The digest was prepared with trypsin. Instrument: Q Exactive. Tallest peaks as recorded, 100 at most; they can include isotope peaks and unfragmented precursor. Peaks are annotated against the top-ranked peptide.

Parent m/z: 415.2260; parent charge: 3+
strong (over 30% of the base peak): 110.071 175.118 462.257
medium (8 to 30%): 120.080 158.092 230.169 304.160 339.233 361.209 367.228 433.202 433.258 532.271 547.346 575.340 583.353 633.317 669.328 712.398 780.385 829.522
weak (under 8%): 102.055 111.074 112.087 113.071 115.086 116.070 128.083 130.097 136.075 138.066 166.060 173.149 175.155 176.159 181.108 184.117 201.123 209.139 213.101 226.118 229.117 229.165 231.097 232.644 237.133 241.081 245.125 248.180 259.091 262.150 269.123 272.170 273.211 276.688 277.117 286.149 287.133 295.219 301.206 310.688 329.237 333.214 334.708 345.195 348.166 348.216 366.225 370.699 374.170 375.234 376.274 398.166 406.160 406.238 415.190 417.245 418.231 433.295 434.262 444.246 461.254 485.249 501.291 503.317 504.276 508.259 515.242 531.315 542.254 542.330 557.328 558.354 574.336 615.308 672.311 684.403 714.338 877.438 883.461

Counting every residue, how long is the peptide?
8 residues.

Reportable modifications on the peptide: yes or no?
Affirmative: a TMT 6/10/11-plex tag on the N-terminus.

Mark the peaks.
110.071 -> imm(H), 175.118 -> y1, 462.257 -> b2, 230.169 -> whole tag, 575.340 -> b3, 532.271 -> y4, 304.160 -> y2, 669.328 -> y5, 433.202 -> y3, 361.209 -> b1, 158.092 -> y1-NH3, 712.398 -> b4, 547.346 -> a3, 444.246 -> b2-H2O, 112.087 -> imm(R-NH3), 209.139 -> internal HV-CO, 557.328 -> b3-H2O, 684.403 -> a4, 111.074 -> imm(H) iso1, 287.133 -> y2-NH3, 102.055 -> imm(E), 259.091 -> internal EE, 201.123 -> internal VE-CO, 237.133 -> internal HV, 333.214 -> a1, 415.190 -> y3-H2O, 229.117 -> internal VE, 241.081 -> internal EE-H2O, 515.242 -> y4-NH3, 231.097 -> internal EE-CO, 406.238 -> b5 2+, 286.149 -> y2-H2O, 883.461 -> y7

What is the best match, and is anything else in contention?
[TMT6plex]-MTLHVEER, 0.99

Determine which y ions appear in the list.
y1, y2, y3, y4, y5 and y7.

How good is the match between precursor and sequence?
The calculated m/z comes out at 415.2271, for an error of -2.5 ppm.

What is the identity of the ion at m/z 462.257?
m/z 462.257, ion b2, the first 2 residues (MT), charge 1+.